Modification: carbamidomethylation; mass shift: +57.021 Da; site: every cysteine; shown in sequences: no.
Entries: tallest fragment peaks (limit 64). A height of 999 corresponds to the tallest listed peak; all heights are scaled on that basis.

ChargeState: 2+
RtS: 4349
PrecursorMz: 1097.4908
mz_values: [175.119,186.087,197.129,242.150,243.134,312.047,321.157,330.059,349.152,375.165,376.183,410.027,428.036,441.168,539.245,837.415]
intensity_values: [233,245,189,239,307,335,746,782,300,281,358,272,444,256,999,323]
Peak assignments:
376.183: y3 +NDK
539.245: y4 +Y
837.415: y7 +NAI
186.087: b3 +GGA
349.152: b4 +Y
321.157: a4
Call: GGAYYSDAACEVINAIYNDK, probability 0.90
Mods: only the fixed ones
Elemental formula: C95H140N24O34S
Calculated mass: 2192.9684 Da
Bonds covered: 5 of 19
Measured neutral mass: 2192.967 Da

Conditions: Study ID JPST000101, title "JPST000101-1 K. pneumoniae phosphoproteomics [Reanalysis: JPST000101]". Biological source: Klebsiella pneumoniae. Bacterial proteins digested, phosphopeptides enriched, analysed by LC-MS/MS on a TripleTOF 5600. Peptides were produced with trypsin as the protease. Instrument used: TripleTOF 5600.